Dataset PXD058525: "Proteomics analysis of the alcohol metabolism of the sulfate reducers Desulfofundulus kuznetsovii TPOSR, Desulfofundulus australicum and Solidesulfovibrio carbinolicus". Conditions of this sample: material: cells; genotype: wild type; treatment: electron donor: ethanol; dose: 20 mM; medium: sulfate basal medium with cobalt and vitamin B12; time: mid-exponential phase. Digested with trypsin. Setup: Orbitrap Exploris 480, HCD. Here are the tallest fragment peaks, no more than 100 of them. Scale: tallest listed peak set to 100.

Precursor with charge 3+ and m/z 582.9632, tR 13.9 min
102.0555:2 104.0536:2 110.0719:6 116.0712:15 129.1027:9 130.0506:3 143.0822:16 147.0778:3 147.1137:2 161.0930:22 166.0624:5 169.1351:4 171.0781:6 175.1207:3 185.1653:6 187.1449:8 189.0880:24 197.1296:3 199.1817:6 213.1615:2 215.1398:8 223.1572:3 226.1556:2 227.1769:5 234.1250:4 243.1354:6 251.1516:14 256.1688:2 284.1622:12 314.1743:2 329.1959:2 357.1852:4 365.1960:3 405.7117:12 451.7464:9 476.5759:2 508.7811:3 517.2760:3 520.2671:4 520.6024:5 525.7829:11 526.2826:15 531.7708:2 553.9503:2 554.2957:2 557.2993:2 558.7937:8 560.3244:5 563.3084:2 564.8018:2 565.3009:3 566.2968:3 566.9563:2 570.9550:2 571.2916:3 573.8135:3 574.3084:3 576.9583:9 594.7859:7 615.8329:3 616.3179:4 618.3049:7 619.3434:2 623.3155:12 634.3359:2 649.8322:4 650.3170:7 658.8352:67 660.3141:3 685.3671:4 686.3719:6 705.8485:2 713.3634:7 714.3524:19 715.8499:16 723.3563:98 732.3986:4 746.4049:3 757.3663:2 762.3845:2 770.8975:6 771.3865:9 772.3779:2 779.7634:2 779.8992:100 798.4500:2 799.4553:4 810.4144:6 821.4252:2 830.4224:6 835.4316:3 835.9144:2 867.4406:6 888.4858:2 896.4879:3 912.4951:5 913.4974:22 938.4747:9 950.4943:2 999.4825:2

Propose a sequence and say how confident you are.
STLEAEVDRADREQK
Assignment confidence: 99%
Alternative assignments: n/a

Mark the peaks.
147.1137: y1+ | 451.7464: y7++ | 558.7937: y9++ | 623.3155: y10++ | 658.8352: y11++ | 723.3563: y12++ | 779.8992: y13++ | 520.2671: y13+++ | 830.4224: y14++ | 553.9503: y14+++ | 189.0880: b2+ | 129.1027: y1-H2O+ | 649.8322: y11-H2O++ | 650.3170: y11-NH3++ | 714.3524: y12-H2O++ | 770.8975: y13-H2O++ | 771.3865: y13-NH3++ | 821.4252: y14-H2O++ | 171.0781: b2-H2O+ | 284.1622: b3-H2O+ | 161.0930: a2+ | 576.9583: prec-H2O+++ | 187.1449: int TL-CO | 197.1296: int TL-H2O | 215.1398: int TL | 243.1354: int LE | 314.1743: int LEA | 102.0555: imm E | 520.6024: y13+++ M+1